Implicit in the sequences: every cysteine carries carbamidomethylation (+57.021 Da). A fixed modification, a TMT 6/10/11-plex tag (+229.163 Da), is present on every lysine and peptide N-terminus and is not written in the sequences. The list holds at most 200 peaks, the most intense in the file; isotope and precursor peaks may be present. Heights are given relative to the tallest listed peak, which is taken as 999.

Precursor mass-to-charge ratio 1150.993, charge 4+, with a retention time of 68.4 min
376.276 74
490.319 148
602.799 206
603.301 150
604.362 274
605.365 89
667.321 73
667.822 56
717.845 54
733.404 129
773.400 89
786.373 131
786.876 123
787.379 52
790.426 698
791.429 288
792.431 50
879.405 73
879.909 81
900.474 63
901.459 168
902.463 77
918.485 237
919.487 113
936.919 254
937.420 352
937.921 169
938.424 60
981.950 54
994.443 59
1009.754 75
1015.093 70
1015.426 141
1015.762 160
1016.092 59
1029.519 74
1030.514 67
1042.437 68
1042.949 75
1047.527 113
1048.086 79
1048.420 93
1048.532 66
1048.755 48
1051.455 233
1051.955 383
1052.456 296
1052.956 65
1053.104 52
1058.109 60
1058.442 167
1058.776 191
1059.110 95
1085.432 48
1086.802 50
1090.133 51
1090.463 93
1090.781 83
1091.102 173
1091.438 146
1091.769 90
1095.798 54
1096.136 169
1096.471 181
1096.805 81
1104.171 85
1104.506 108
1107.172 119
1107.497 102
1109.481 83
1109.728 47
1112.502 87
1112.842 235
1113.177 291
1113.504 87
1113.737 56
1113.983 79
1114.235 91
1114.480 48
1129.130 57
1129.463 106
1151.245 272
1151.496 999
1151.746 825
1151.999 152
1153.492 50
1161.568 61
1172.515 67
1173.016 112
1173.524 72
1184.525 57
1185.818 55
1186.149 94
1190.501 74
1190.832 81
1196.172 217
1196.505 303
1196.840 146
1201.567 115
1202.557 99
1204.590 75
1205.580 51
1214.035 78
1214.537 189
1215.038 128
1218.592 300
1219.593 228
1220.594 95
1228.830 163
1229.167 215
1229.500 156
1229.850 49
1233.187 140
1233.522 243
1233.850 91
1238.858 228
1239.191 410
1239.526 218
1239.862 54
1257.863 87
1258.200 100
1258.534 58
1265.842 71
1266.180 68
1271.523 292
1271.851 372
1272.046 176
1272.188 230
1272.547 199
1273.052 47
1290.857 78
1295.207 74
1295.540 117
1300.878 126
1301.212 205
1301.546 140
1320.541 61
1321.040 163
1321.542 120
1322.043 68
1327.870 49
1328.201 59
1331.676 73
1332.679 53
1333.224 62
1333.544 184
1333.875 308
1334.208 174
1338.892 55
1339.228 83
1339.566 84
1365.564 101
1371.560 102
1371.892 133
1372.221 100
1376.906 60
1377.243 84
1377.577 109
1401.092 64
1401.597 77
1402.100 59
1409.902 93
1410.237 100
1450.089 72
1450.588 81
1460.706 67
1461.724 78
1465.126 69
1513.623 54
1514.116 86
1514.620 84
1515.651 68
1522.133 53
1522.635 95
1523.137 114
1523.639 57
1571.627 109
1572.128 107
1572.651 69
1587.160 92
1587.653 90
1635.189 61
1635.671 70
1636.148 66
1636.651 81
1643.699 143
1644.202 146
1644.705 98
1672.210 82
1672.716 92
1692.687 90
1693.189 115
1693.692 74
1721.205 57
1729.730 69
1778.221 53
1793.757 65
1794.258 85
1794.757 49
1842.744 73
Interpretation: RNFAQENDETHGEDNDELT[Phospho]DEEQDELGNEQGENNK (99%)
Mods: phosphorylation on T19
Intensity explained: 33%
Neutral mass: 4599.943 Da
Order taken from the database: R1-D8, G12-E13, N15-D16, E17-L18, T19-D20, E21-Q23
Matched peaks:
- 376.28: y_1
- 490.32: y_2
- 602.80: b_8 2+
- 603.30: b_8 2+ isotope
- 604.36: y_3
- 605.37: y_3 isotope
- 667.32: b_9 2+
- 667.82: b_9 2+ isotope
- 717.85: b_10 2+
- 733.40: y_4
- 773.40: y_5-NH3
- 786.37: b_11 2+
- 786.88: b_11 2+ isotope
- 787.38: b_11 2+ 2nd isotope
- 790.43: y_5
- 791.43: y_5 isotope
- 792.43: y_5 2nd isotope
- 879.41: b_13 2+
- 879.91: b_13 2+ isotope
- 900.47: y_6-H2O
- 901.46: y_6-NH3
- 902.46: y_6-NH3 isotope
- 918.49: y_6
- 919.49: y_6 isotope
- 936.92: b_14 2+
- 937.42: b_14 2+ isotope
- 937.92: b_14 2+ 2nd isotope
- 938.42: b_14 2+ 3rd isotope
- 1029.52: y_7-H2O
- 1030.51: y_7-H2O isotope
- 1047.53: y_7
- 1048.53: y_7 isotope
- 1051.46: b_16 2+
- 1051.96: b_16 2+ isotope
- 1052.46: b_16 2+ 2nd isotope
- 1052.96: b_16 2+ 3rd isotope
- 1161.57: y_8
- 1172.52: b_18 2+
- 1173.02: b_18 2+ isotope
- 1173.52: b_18 2+ 2nd isotope
- 1201.57: y_9-NH3
- 1204.59: b_8
- 1214.04: b_19-H3PO4 2+
- 1214.54: b_19-H3PO4 2+ isotope
- 1215.04: b_19-H3PO4 2+ 2nd isotope
- 1218.59: y_9
- 1219.59: y_9 isotope
- 1220.59: y_9 2nd isotope
- 1320.54: b_20 2+
- 1321.04: b_20 2+ isotope
- 1321.54: b_20 2+ 2nd isotope
- 1322.04: b_20 2+ 3rd isotope
- 1331.68: y_10
- 1332.68: y_10 isotope
- 1460.71: y_11
- 1513.62: b_23 2+
- 1514.12: b_23 2+ isotope
- 1514.62: b_23 2+ 2nd isotope
- 1522.13: b_24-H3PO4 2+
- 1522.64: b_24-H3PO4 2+ isotope
- 1523.14: b_24-H3PO4 2+ 2nd isotope
- 1523.64: b_24-H3PO4 2+ 3rd isotope

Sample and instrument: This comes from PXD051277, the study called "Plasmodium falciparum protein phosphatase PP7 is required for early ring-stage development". The material is from Plasmodium falciparum 3D7. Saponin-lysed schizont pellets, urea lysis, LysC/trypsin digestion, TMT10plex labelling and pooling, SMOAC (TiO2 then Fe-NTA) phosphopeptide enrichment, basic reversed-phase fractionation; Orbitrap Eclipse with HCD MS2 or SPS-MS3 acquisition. Protein cleavage by trypsin. Data were collected with CID fragmentation on Orbitrap Eclipse.